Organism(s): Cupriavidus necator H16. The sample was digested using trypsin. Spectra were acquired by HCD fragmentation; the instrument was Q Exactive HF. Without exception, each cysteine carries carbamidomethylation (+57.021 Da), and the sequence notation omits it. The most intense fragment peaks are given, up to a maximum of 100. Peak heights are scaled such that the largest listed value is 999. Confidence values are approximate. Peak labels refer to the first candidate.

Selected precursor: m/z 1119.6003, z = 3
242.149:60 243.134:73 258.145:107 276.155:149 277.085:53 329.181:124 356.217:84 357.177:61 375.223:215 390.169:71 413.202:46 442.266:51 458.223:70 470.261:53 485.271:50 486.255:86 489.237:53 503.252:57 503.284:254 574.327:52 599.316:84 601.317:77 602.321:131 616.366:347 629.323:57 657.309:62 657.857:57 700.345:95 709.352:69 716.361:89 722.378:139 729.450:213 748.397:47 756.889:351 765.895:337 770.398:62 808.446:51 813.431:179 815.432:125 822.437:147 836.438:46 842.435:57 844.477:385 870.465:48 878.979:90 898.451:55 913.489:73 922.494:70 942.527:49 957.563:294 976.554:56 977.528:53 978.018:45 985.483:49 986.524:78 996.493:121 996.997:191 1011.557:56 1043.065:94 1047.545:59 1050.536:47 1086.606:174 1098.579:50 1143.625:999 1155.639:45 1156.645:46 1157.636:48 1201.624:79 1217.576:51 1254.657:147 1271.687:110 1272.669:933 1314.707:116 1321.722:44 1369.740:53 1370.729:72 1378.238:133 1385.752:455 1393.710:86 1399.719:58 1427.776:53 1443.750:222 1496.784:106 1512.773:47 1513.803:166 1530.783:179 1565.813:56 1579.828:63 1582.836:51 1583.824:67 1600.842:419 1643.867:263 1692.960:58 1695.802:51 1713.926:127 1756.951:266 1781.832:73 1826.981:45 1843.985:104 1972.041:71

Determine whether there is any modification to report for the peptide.
Yes. The peptide carries the following: oxidation on M4.

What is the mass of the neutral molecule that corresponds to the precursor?
Neutral mass = 3 × (m/z − 1.00728) = 3355.779 Da.

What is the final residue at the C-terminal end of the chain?
Lysine, i.e. K.

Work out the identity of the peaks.
276.155: y2 +EK
375.223: y3 +V
503.284: y4 +Q
616.366: y5 +L
729.450: y6 +I
844.477: y7 +D
957.563: y8 +I
1086.606: y9 +E
1143.625: y10 +G
1272.669: y11 +E
1385.752: y12 +L
1513.803: y13 +Q
1600.842: y14 +S
1713.926: y15 +L
1156.645: y20²⁺
1271.687: y22²⁺ +TE
1378.238: y24²⁺ +NV
1565.813: y27²⁺ +EM[Oxidation]V
356.217: b3 +ILE
503.252: b4 +M[Oxidation]
602.321: b5 +V
716.361: b6 +N
815.432: b7 +V
1201.624: b10 +TER
601.317: b10²⁺
1314.707: b11 +L
657.857: b11²⁺
1443.750: b12 +E
722.378: b12²⁺
1530.783: b13 +S
765.895: b13²⁺
1643.867: b14 +L
822.437: b14²⁺
1756.951: b15 +L
878.979: b15²⁺
1843.985: b16 +S
922.494: b16²⁺
1972.041: b17 +Q
986.524: b17²⁺
1043.065: b18²⁺ +L
258.145: y2-H2O
485.271: y4-H2O
486.255: y4-NH3
1254.657: y11-H2O
1496.784: y13-NH3
748.397: y13-H2O²⁺
1582.836: y14-H2O
1583.824: y14-NH3
1512.773: b13-H2O
756.889: b13-H2O²⁺
813.431: b14-H2O²⁺
1692.960: b15-CH4SO
870.465: b15-NH3²⁺
913.489: b16-H2O²⁺
978.018: b17-NH3²⁺
1098.579: b19-H2O²⁺
574.327: a5
242.149: int QL
243.134: int LE
277.085: int EM[Oxidation]
329.181: int LSQ
357.177: int QVE
390.169: int LEM[Oxidation]
442.266: int LLSQ
458.223: int SQLE
470.261: int DILQ
489.237: int LEM[Oxidation]V

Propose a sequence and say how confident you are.
ILEM[Oxidation]VNVTERLESLLSQLEGEIDILQVEK 99%

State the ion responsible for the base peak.
It is y10 at m/z 1143.625: the last 10 residues (GEIDILQVEK), charge 1+.

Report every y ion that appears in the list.
y2, y3, y4, y5, y6, y7, y8, y9, y10, y11, y12, y13, y14, y15, y20, y22, y24 and y27.